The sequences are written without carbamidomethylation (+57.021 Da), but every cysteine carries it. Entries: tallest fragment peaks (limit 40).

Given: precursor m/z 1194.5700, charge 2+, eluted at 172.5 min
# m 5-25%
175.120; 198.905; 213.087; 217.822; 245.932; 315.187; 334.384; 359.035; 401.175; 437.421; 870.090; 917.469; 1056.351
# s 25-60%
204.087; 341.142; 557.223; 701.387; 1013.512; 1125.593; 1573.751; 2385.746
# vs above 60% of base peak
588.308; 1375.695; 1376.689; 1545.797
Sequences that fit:
#1 DPDQ[Deamidated]TDGLGLSYLSSHIANVER (prob. 0.50)
#2 DPDQTDGLGLSYLSSHIANVER isolated at M+1 (prob. 0.40)
Species: Homo sapiens; Neutral mass: 2387.125 Da
Assigned peaks (first sequence): 175.12 y1+, 213.09 b2+, 588.31 y5+, 701.39 y6+, 1125.59 y10+, 1375.70 y12+, 1376.69 y12+ M+1, 1545.80 y14+

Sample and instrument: The sample was obtained from Homo sapiens. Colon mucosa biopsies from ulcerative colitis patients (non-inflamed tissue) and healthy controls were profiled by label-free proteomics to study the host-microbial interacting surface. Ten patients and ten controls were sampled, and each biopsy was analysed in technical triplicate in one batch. Recorded for this sample: material: colon mucosa biopsy (sigmoid); clinical group: ulcerative colitis (non-inflamed tissue); method: nanoLC C18, Q Exactive Plus, positive DDA, label-free. Protein digestion was performed with trypsin. Fragment ions were generated by HCD.